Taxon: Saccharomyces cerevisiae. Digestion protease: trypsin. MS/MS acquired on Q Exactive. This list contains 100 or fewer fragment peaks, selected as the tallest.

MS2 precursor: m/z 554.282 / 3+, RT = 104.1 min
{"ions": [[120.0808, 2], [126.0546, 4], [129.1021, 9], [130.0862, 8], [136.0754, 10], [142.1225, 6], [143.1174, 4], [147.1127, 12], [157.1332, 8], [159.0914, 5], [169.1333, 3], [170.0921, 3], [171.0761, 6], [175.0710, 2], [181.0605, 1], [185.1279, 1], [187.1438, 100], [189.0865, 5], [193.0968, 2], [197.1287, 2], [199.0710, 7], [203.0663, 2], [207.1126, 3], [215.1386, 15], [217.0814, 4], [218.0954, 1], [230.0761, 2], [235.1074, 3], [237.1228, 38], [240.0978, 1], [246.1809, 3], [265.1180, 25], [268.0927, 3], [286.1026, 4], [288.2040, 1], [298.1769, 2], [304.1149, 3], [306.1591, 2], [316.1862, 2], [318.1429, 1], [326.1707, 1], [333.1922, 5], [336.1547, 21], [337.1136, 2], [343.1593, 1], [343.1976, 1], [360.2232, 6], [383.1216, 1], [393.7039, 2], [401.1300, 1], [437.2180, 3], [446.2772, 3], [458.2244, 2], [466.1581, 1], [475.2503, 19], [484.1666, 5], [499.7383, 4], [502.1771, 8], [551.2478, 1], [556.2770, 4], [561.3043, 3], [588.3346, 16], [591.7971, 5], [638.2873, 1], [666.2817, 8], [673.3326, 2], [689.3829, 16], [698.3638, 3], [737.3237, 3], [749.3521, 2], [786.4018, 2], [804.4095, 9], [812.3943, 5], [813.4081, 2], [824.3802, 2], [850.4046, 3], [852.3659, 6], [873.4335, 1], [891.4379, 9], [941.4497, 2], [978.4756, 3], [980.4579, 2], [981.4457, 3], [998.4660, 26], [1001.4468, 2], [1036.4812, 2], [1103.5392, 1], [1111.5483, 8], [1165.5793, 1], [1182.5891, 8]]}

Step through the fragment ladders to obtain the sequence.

The precursor at m/z 554.282 with charge 3+ has a neutral mass of 1659.824 Da.

The y ions, taken from the C-terminus, build up from water plus a proton (19.018):
y1 147.1127: +128.0949 = K
y2 333.1922: +186.0795 = W
y3 446.2772: +113.0850 = L/I
y4 561.3043: +115.0271 = D
y5 698.3638: +137.0595 = H
y6 812.3943: +114.0305 = N
y7 941.4497: +129.0554 = E
y8 998.4660: +57.0163 = G
y9 1111.5483: +113.0823 = L/I
y10 1182.5891: +71.0408 = A
What is left from the last y ion to MH+: 478.24 = an unassigned stretch

b fragments, read from the N-terminus, starting with one proton (1.007):
b2 215.1386: +214.1313 = possibly L/I + T
b3 316.1862: +101.0476 = T

Between the cleavages of b 316.1862 and y 1182.5891, by the precursor mass: 163.06 = Y

Result: [gap 214.1313]TYALGENHDLWK, incomplete where a mass is shown. Each L may be isoleucine.

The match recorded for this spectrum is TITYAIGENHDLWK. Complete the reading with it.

TI accounts for the 214.1313 gap (calc. 214.132).
Whole peptide: calculated 1659.826 Da, measured 1659.824.

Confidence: 99%
Interpreted peaks:
- 129.1021: y1-H2O
- 130.0862: y1-NH3
- 136.0754: imm(Y)
- 147.1127: y1
- 157.1332: int AI-CO
- 159.0914: imm(W)
- 185.1279: int AI
- 187.1438: a2
- 197.1287: b2-H2O
- 207.1126: int YA-CO
- 215.1386: b2
- 235.1074: int YA
- 237.1228: int TY-CO
- 265.1180: int TY
- 298.1769: b3-H2O
- 316.1862: b3
- 318.1429: int TYA-H2O
- 333.1922: y2
- 336.1547: int TYA
- 446.2772: y3
- 499.7383: y8 2+
- 556.2770: y9 2+
- 561.3043: y4
- 591.7971: y10 2+
- 673.3326: y11 2+
- 698.3638: y5
- 749.3521: b13-NH3 2+
- 812.3943: y6
- 941.4497: y7
- 980.4579: y8-H2O
- 981.4457: y8-NH3
- 998.4660: y8
- 1111.5483: y9
- 1165.5793: y10-NH3
- 1182.5891: y10